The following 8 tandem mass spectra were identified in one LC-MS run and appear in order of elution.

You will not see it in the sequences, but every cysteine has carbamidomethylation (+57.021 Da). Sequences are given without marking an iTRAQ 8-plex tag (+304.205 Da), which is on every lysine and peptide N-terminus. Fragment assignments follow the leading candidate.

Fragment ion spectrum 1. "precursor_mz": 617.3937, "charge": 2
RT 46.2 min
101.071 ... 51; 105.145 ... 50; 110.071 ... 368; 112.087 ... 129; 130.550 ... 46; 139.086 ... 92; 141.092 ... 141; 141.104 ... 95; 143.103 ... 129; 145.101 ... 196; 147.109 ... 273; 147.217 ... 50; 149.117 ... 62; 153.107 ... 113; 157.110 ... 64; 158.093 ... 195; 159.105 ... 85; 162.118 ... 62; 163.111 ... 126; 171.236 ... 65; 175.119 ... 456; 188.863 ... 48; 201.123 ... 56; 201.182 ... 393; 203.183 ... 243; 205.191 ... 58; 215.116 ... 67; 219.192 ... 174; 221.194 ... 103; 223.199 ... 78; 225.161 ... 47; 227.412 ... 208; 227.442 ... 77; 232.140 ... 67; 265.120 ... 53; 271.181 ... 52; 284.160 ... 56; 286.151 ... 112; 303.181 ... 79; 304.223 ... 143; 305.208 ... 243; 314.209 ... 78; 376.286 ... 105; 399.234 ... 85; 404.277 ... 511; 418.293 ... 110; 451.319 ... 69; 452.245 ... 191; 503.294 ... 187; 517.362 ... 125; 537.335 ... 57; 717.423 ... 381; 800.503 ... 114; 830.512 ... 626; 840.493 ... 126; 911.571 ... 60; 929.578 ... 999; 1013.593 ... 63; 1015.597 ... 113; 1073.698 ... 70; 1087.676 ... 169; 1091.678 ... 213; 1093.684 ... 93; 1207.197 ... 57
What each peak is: 175.119 = y1 +R, 232.140 = y2 +G, 303.181 = y3 +A, 503.294 = y5 +SL, 717.423 = y7 +TL, 830.512 = y8 +I, 404.277 = b1 +V, 517.362 = b2 +I, 157.110 = y1-H2O, 158.093 = y1-NH3, 215.116 = y2-NH3, 286.151 = y3-NH3, 399.234 = y4-NH3, 800.503 = b5-H2O, 376.286 = a1, 314.209 = internal-LSL, 112.087 = imm(R-NH3)
Matches: {"VITLSLAGR": "confident"}
Matched intensity: 34%

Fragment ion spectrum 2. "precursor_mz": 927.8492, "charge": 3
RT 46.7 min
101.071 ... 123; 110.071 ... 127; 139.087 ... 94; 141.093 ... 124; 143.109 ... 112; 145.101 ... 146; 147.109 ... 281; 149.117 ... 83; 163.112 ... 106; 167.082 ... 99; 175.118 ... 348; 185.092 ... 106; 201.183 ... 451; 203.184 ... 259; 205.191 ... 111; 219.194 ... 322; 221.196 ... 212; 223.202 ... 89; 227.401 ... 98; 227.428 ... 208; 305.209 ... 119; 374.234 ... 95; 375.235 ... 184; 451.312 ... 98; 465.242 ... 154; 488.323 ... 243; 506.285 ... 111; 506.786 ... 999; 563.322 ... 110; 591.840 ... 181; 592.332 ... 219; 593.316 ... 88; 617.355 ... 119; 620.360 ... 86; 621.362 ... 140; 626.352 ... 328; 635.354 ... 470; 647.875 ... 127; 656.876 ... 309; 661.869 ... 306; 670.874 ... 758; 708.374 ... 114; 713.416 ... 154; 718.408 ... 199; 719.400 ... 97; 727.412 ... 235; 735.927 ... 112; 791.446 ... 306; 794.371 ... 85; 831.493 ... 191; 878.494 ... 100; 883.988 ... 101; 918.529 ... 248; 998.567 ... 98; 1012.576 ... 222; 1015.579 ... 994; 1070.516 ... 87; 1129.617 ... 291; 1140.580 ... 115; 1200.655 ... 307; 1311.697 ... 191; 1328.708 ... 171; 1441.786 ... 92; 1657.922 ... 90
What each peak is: 175.118 = y1 +R, 375.235 = y3 +SL, 488.323 = y4 +L, 617.355 = y5 +E, 718.408 = y6 +T, 831.493 = y7 +L, 918.529 = y8 +S, 1015.579 = y9 +P, 1129.617 = y10 +N, 1200.655 = y11 +A, 1328.708 = y12 +Q, 1441.786 = y13 +L, 465.242 = b1 +C, 1012.576 = b3 +KD, 506.786 = b3²⁺, 563.322 = b4²⁺ +I, 591.840 = b5²⁺ +G, 635.354 = b6²⁺ +S, 670.874 = b7²⁺ +A, 727.412 = b8²⁺ +L, 791.446 = b9²⁺ +Q, 883.988 = b11²⁺ +AN, 998.567 = y9-NH3, 1311.697 = y12-NH3, 626.352 = b6-H2O²⁺, 661.869 = b7-H2O²⁺, 167.082 = internal-PS-H2O, 185.092 = internal-PS, 101.071 = imm(Q), 305.209 = cleaved tag
Matches: {"CKDIGSALQANPSLTELSLR": "confident"}
Matched intensity: 62%

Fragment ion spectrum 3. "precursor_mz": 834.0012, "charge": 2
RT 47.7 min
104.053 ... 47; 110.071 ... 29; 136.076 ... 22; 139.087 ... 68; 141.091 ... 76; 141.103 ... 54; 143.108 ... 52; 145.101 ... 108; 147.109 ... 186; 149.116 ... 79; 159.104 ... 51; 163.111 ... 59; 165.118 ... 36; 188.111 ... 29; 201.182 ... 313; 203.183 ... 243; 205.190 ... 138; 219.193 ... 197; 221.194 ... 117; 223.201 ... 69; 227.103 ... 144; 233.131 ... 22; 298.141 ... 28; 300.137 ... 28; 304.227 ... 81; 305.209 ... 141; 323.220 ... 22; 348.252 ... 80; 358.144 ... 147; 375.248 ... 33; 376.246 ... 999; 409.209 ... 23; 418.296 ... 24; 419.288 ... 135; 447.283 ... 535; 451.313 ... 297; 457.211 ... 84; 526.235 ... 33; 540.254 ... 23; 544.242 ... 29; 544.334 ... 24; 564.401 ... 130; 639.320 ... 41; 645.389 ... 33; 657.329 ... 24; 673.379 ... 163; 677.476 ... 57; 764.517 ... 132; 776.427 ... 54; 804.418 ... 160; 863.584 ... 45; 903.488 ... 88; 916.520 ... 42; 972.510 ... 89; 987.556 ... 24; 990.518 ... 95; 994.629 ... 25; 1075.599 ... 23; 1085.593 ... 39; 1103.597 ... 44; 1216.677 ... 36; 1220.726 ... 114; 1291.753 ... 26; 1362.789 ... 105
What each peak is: 451.313 = y1 +K, 564.401 = y2 +L, 677.476 = y3 +L, 764.517 = y4 +S, 863.584 = y5 +V, 994.629 = y6 +M, 1220.726 = y8 +PE, 1291.753 = y9 +A, 376.246 = b1 +A, 447.283 = b2 +A, 544.334 = b3 +P, 673.379 = b4 +E, 804.418 = b5 +M, 903.488 = b6 +V, 990.518 = b7 +S, 1103.597 = b8 +L, 1216.677 = b9 +L, 972.510 = b7-H2O, 1085.593 = b8-H2O, 348.252 = a1, 419.288 = a2, 776.427 = a5, 1075.599 = a8, 227.103 = internal-PE, 457.211 = internal-PEMV, 544.242 = internal-PEMVS, 657.329 = internal-PEMVSL, 104.053 = imm(M), 305.209 = cleaved tag
Matches: {"AAPEMVSLLK": "confident"}
Matched intensity: 59%

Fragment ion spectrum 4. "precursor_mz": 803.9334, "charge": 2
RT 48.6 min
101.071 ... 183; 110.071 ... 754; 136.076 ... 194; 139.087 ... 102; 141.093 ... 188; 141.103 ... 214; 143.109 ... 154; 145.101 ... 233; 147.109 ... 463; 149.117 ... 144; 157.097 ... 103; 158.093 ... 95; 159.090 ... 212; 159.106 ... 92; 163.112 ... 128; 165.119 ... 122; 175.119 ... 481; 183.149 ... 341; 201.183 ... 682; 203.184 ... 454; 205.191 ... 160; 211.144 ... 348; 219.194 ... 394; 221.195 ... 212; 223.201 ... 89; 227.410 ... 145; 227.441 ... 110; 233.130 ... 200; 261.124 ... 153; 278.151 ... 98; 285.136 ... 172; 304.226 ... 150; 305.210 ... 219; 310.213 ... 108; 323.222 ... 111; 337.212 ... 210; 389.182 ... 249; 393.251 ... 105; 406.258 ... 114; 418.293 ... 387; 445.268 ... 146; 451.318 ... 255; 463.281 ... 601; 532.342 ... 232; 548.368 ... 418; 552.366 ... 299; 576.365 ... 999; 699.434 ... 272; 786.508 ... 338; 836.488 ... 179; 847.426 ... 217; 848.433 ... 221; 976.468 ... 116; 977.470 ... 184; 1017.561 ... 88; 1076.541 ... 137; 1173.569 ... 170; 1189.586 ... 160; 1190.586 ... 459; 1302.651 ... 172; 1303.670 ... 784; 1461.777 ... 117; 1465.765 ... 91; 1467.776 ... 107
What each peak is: 175.119 = y1 +R, 847.426 = y7, 976.468 = y8 +E, 1189.586 = y10 +NV, 418.293 = b1 +L, 532.342 = b2 +N, 158.093 = y1-NH3, 159.090 = imm(W), 848.433 = y7 isotope
Matches: {"LNVEAANWMVR": "fairly confident"}
Matched intensity: 13%

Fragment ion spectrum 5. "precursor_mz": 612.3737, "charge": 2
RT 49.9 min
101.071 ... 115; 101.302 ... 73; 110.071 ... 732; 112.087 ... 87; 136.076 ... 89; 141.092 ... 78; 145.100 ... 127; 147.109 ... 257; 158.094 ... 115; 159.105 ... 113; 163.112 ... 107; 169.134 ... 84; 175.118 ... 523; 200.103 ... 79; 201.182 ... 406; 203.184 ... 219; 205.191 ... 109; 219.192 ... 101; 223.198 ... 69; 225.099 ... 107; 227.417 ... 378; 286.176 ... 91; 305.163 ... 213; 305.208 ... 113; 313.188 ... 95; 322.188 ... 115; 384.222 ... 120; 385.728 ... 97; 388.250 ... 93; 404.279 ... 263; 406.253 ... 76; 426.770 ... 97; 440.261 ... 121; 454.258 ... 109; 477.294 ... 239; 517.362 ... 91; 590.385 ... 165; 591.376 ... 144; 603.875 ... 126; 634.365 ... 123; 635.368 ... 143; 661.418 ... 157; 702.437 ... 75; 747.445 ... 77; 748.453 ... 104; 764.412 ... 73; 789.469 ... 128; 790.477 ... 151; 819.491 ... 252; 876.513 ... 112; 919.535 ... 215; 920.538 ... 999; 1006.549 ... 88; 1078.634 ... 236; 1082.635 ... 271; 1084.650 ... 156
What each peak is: 175.118 = y1 +R, 322.188 = y2 +F, 634.365 = y5 +AQL, 747.445 = y6 +L, 406.253 = b1 +T, 477.294 = b2 +A, 590.385 = b3 +L, 661.418 = b4 +A, 789.469 = b5 +Q, 158.094 = y1-NH3, 305.163 = y2-NH3, 101.071 = imm(Q), 112.087 = imm(R-NH3)
Matches: {"TALAQLFR": "confident"}
Matched intensity: 22%

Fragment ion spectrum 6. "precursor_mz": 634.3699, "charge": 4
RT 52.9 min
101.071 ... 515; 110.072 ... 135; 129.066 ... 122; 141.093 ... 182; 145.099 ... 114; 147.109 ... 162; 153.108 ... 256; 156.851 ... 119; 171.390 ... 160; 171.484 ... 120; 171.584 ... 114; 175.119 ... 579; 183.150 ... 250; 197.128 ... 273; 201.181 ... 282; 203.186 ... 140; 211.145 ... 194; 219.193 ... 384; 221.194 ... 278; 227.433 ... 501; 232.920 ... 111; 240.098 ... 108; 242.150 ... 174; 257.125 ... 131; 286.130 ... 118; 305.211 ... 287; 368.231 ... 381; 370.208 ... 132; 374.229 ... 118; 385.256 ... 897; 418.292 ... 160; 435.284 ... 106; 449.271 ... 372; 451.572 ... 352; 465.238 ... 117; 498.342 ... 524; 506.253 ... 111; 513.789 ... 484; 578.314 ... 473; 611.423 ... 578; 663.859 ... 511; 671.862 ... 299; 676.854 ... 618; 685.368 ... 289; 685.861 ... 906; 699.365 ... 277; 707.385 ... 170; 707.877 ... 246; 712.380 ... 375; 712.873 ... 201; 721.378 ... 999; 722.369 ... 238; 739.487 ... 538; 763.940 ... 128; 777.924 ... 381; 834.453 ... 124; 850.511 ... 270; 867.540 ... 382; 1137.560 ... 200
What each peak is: 175.119 = y1 +R, 385.256 = y3 +PL, 498.342 = y4 +L, 611.423 = y5 +L, 739.487 = y6 +Q, 867.540 = y7 +Q, 465.238 = b1 +C, 449.271 = b2²⁺ +K, 513.789 = b3²⁺ +E, 578.314 = b4²⁺ +E, 685.861 = b6²⁺ +NT, 721.378 = b7²⁺ +A, 777.924 = b8²⁺ +I, 834.453 = b9²⁺ +L, 368.231 = y3-NH3, 850.511 = y7-NH3, 676.854 = b6-H2O²⁺, 712.380 = b7-H2O²⁺, 712.873 = b7-NH3²⁺, 183.150 = internal-LP-CO, 211.145 = internal-LP, 242.150 = internal-LQ, 257.125 = internal-QQ, 370.208 = internal-LQQ, 101.071 = imm(Q), 305.211 = cleaved tag
Matches: {"CKEENTAILQQLLPLR": "confident"}
Matched intensity: 61%

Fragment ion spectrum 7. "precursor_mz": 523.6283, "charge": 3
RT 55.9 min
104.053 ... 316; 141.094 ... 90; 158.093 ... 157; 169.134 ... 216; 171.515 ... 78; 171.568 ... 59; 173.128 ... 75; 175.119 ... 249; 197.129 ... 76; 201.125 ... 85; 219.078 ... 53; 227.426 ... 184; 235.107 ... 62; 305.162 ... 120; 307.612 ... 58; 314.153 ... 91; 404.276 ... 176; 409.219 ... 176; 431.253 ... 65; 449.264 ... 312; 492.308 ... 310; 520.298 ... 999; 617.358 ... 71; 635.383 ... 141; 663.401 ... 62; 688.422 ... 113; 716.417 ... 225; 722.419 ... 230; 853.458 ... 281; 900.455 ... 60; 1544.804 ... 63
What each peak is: 175.119 = y1 +R, 409.219 = y3 +SF, 635.383 = y5 +LL, 722.419 = y6 +S, 853.458 = y7 +M, 449.264 = b2 +SG, 520.298 = b3 +A, 617.358 = b4 +P, 716.417 = b5 +V, 158.093 = y1-NH3, 305.162 = y2-NH3, 431.253 = b2-H2O, 492.308 = a3, 169.134 = internal-PV-CO, 197.129 = internal-PV, 219.078 = internal-MS, 235.107 = internal-SF, 104.053 = imm(M)
Matches: {"SGAPVMSLLSFR": "confident"}
Matched intensity: 77%

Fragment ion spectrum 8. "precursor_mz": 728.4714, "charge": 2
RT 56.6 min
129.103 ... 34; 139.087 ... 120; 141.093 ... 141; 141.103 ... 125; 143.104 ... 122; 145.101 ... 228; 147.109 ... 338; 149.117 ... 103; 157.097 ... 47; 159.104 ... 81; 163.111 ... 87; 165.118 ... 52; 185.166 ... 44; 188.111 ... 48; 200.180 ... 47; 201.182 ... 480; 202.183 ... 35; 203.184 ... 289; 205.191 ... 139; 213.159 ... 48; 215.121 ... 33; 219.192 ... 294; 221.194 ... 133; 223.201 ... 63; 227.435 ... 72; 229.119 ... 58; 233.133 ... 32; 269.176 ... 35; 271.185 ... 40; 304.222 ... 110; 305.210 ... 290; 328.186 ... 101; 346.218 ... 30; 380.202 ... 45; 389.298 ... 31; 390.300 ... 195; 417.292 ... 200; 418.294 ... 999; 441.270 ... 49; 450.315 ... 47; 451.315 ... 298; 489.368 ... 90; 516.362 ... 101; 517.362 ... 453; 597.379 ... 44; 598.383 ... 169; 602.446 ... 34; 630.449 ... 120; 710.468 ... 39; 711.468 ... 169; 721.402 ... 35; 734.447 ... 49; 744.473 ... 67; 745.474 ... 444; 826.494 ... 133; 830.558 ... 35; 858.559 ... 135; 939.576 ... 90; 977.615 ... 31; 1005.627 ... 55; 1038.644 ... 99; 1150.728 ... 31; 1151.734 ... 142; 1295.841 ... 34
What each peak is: 451.315 = y1 +K, 598.383 = y2 +F, 711.468 = y3 +L, 826.494 = y4 +D, 939.576 = y5 +I, 1038.644 = y6 +V, 418.294 = b1 +I, 517.362 = b2 +V, 630.449 = b3 +I, 745.474 = b4 +D, 858.559 = b5 +L, 1005.627 = b6 +F, 390.300 = a1, 489.368 = a2, 602.446 = a3, 830.558 = a5, 185.166 = internal-VI-CO, 213.159 = internal-VI, 229.119 = internal-ID, 328.186 = internal-VID, 441.270 = internal-VIDL, 305.210 = cleaved tag
Matches: {"IVIDLFK": "confident"}
Matched intensity: 49%

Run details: Organism of origin: Capra hircus. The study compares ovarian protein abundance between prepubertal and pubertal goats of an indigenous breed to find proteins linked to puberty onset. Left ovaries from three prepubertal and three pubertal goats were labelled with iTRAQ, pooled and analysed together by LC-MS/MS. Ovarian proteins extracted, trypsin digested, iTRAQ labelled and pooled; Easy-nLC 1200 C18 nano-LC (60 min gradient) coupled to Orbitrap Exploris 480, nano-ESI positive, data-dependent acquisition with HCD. Experimental condition: strain: Anhui white goat; material: ovary; itraq mix: prepubertal and pubertal ovaries. Protease used: trypsin.